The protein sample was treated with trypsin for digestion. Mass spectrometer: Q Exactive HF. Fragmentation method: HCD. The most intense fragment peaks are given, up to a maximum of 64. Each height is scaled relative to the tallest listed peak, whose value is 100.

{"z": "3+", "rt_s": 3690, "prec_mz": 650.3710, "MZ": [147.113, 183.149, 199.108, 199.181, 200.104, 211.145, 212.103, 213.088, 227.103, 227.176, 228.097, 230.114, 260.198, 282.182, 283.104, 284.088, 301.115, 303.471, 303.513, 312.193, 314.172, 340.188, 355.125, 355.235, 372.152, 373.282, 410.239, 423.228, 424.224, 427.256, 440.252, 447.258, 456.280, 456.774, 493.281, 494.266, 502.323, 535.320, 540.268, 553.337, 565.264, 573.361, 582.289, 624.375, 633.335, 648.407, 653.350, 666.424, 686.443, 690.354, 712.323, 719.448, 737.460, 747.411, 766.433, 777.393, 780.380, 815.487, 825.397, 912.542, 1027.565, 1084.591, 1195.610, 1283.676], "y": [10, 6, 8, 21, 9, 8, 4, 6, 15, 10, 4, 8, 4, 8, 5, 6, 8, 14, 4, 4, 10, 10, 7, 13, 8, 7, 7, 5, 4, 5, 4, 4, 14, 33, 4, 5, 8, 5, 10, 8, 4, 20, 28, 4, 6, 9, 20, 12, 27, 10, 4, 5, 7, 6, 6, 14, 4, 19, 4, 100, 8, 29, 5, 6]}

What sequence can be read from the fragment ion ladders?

The precursor m/z of 650.3710 at charge 3+ translates to a neutral mass of 1948.091 Da.

The y series goes from the C-terminus, and its starting value is water plus a proton (19.018):
y1 147.113: +128.095 = K
y2 260.198: +113.085 = L/I
y3 373.282: +113.084 = L/I
y4 502.323: +129.041 = E
y5 573.361: +71.038 = A
y6 686.443: +113.082 = L/I
y7 815.487: +129.044 = E
y8 912.542: +97.055 = P
y9 1027.565: +115.023 = D
y10 1084.591: +57.026 = G
y12 1283.676: +199.085 = a gap, perhaps A + Q
Beyond the last y ion, up to the whole peptide (MH+): 665.42 = a stretch that the mass alone does not identify

In the b series, reading runs from the N-terminus and begins at a proton (1.007):
b2 227.176: +226.169 = tentatively L/I + L/I
b3 355.235: +128.059 = Q
b4 456.280: +101.045 = T
b5 553.337: +97.057 = P
b6 666.424: +113.087 = L/I
b7 737.460: +71.036 = A

The complement of y 1084.591 lies 128.05 from b 737.460: Q

So far the sequence reads <gap 226.169>QTPLAQGDPELAELLK, with masses in place of the unread parts. L = Leu or Ile.

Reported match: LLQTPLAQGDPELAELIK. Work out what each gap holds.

226.169 = LL (calculated 226.168)
Total: 1948.088 Da calculated, 1948.091 Da from the precursor.

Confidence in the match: 99%
Assignments:
| m/z | ion |
|---|---|
| 912.542 | y8 |
| 456.774 | y8^2 |
| 1084.591 | y10 |
| 582.289 | int(PLAQGD) |
| 686.443 | y6 |
| 199.181 | a2 |
| 573.361 | y5 |
| 653.350 | int(PELAEL) |
| 815.487 | y7 |
| 227.103 | int(PE) |
| 456.280 | b4 |
| 355.235 | b3 |
| 666.424 | b6 |
| 227.176 | b2 |
| 540.268 | int(PELAE) |
| 147.113 | y1 |
| 314.172 | int(ELA) |
| 340.188 | int(PEL) |
| 200.104 | int(AQ) |
| 648.407 | b6-H2O |
| 553.337 | b5 |
| 199.108 | int(TP) |
| 1027.565 | y9 |
| 230.114 | int(QT) |
| 502.323 | y4 |
| 282.182 | int(PLA) |
| 211.145 | int(PL) |
| 301.115 | int(QGD) |
| 372.152 | int(AQGD) |
| 373.282 | y3 |
| 410.239 | int(PLAQ) |
| 737.460 | b7 |
| 747.411 | y14^2 |
| 1283.676 | y12 |
| 633.335 | y12-H2O^2 |
| 213.088 | int(DP) |
| 183.149 | int(PL-CO) |
| 427.256 | int(LAEL) |
| 1195.610 | y11-NH3 |
| 535.320 | b5-H2O |
| 719.448 | b7-H2O |
| 212.103 | int(QT-H2O) |
| 312.193 | int(TPL) |
| 440.252 | int(LQTP) |
| 260.198 | y2 |